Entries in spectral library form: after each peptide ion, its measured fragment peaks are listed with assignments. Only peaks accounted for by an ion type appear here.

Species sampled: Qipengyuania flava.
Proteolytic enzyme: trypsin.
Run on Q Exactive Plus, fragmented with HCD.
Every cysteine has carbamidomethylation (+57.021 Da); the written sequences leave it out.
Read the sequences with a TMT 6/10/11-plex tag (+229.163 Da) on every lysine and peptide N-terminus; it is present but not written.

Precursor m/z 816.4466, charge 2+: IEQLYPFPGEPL
[
102.055 [3] <immonium E>
120.080 [7] <immonium F>
132.102 [5] <y1>
136.075 [11] <immonium Y>
155.081 [20] <PG internal>
209.091 [2] <EP-18 internal>
217.133 [6] <PF-28 internal>
227.102 [2] <EP internal>
229.154 [100] <y2>
230.170 [8] <intact tag>
245.128 [4] <PF internal>
284.123 [42] <PGE internal>
315.259 [4] <a1>
340.186 [2] <y3-18>
343.254 [7] <b1>
381.175 [3] <PGEP internal>
399.200 [2] <PFPG internal>
472.296 [12] <b2>
512.271 [17] <y5>
528.241 [4] <PFPGE internal>
572.359 [4] <a3>
600.354 [31] <b3>
685.443 [10] <a4>
713.438 [47] <b4>
848.507 [9] <a5>
858.487 [2] <b5-18>
876.500 [52] <b5>
973.549 [4] <b6>
1092.624 [6] <a7>
1120.622 [15] <b7>
1403.745 [4] <b10>
]
Probability: 99%

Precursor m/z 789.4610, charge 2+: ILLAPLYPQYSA
[
101.071 [10] <immonium Q>
136.075 [67] <immonium Y>
177.087 [7] <y2>
183.149 [5] <PL-28 internal>
198.123 [14] <PQ-28 internal>
211.144 [6] <PL internal>
223.107 [9] <YS-28 internal>
226.118 [98] <PQ internal>
230.170 [36] <intact tag>
251.102 [13] <YS internal>
315.259 [18] <a1>
340.151 [3] <y3>
343.254 [49] <b1>
374.207 [3] <PLY internal>
389.181 [26] <YPQ internal>
456.337 [51] <b2>
476.214 [8] <PQYS internal>
565.260 [18] <y5>
569.421 [49] <b3>
612.464 [3] <a4>
640.458 [100] <b4>
737.515 [7] <b5>
780.448 [7] <precursor-18^2>
850.594 [54] <b6>
985.658 [14] <a7>
1013.658 [33] <b7>
]
Probability: 99%